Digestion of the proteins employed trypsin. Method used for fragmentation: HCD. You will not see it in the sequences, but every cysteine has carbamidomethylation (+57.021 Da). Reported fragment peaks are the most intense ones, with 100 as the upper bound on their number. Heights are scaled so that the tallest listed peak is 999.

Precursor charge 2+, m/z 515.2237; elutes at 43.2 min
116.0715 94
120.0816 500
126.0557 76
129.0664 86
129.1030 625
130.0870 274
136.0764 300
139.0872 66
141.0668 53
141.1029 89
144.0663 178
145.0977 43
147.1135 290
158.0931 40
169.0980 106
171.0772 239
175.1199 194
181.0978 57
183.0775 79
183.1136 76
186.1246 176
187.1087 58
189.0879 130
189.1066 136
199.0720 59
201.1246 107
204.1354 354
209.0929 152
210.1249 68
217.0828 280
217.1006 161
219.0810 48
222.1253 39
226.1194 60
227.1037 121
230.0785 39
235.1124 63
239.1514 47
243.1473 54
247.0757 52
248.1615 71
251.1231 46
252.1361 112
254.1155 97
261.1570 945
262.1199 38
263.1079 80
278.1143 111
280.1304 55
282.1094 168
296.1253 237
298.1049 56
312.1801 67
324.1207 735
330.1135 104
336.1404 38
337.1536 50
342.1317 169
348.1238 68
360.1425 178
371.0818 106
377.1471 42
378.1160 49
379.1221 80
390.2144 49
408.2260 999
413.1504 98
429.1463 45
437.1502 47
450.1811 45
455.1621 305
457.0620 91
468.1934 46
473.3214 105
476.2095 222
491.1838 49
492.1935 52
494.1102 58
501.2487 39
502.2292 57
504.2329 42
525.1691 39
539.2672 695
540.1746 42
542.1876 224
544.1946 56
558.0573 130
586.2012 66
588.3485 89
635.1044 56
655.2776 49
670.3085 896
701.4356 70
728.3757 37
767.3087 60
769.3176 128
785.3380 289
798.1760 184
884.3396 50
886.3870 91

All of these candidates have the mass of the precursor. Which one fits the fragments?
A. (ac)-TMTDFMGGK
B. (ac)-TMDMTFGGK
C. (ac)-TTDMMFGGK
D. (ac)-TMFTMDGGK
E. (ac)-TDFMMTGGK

Answer: C, (ac)-TTDMMFGGK. Ion matches (b and y): 7 for A, 6 for B, 11 for C, 6 for D and 5 for E.

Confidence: very high, 99%
Assigned peaks:
147.1135,y1
204.1354,y2
261.1570,y3
408.2260,y4
539.2672,y5
670.3085,y6
785.3380,y7
886.3870,y8
144.0663,b1
360.1425,b3
491.1838,b4
129.1030,y1-18
130.0870,y1-17
186.1246,y2-18
187.1087,y2-17
243.1473,y3-18
390.2144,y4-18
227.1037,b2-18
342.1317,b3-18
116.0715,a1
189.0879,internal-TD-28
199.0720,internal-TD-18
217.0828,internal-TD
219.0810,internal-DM-28
247.0757,internal-DM
262.1199,internal-FGG
330.1135,internal-TDM-18
336.1404,internal-MFG
348.1238,internal-TDM
378.1160,internal-DMM
120.0816,Imm-F